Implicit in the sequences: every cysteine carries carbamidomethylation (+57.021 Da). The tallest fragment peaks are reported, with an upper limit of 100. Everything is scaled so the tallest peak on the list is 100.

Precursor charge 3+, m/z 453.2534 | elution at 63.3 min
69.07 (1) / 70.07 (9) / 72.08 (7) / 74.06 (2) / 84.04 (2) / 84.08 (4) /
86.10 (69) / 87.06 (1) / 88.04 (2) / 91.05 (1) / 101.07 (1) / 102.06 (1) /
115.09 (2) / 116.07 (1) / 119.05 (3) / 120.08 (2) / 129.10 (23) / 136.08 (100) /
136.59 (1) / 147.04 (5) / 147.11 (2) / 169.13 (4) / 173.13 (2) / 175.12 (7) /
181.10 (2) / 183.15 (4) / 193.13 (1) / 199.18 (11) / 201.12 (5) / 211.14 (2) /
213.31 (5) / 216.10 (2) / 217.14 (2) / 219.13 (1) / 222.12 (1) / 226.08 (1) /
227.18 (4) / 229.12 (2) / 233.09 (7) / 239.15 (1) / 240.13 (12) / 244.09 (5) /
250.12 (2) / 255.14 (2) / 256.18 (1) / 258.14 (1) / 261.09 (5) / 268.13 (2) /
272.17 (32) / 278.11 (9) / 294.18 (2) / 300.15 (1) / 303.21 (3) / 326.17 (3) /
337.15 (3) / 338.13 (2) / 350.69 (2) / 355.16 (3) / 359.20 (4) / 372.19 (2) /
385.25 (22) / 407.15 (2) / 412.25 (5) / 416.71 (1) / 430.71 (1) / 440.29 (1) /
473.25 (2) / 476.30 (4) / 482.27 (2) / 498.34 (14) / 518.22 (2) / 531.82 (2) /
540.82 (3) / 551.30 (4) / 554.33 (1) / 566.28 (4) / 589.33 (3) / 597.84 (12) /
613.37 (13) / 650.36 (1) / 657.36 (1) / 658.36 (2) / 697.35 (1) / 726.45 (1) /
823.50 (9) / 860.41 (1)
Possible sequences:
1. YNEKPIDILPR, 99%
Mods: none; Calculated mass: 1356.7402 Da; Mass error: -1.3 ppm; Bond coverage: 10 of 10; Measured neutral mass: 1356.738 Da; Order not shown by the fragments: none
Assignments: 70.07 immonium P | 84.04 immonium E-H2O | 84.08 immonium K-NH3 | 86.10 immonium L/I | 87.06 immonium N | 88.04 immonium D | 102.06 immonium E | 136.08 immonium Y | 136.59 y2(2+) | 175.12 y1 | 183.15 internal-PI-CO | 193.13 y3(2+) | 199.18 internal-IL-CO | 201.12 internal-ID-CO | 211.14 internal-PI | 216.10 internal-NE-CO | 226.08 internal-NE-H2O | 227.18 internal-IL | 229.12 internal-ID | 240.13 internal-EK-H2O | 244.09 internal-NE | 250.12 a2 | 255.14 y2-NH3 | 258.14 internal-EK | 261.09 b2-NH3 | 268.13 b4(2+) | 272.17 y2 | 278.11 b2 | 326.17 internal-PID | 372.19 internal-NEK | 385.25 y3 | 407.15 b3 | 412.25 y7(2+) | 430.71 b7(2+) | 476.30 y8(2+) | 498.34 y4 | 518.22 b4-NH3 | 531.82 y9-H2O(2+) | 540.82 y9(2+) | 589.33 y10-NH3(2+) | 597.84 y10(2+) | 613.37 y5 | 726.45 y6 | 823.50 y7 | 860.41 b7

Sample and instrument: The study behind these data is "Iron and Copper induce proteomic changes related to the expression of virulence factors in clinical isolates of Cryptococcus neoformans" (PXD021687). Sample organism: Cryptococcus neoformans VNI. Sample details: strain: clinical isolate 2807 (VNI); material: cytoplasmic protein extract of yeast cells; medium: minimal medium. Enzymatic digestion was performed using trypsin. The experiment used Q Exactive HF as its mass spectrometer.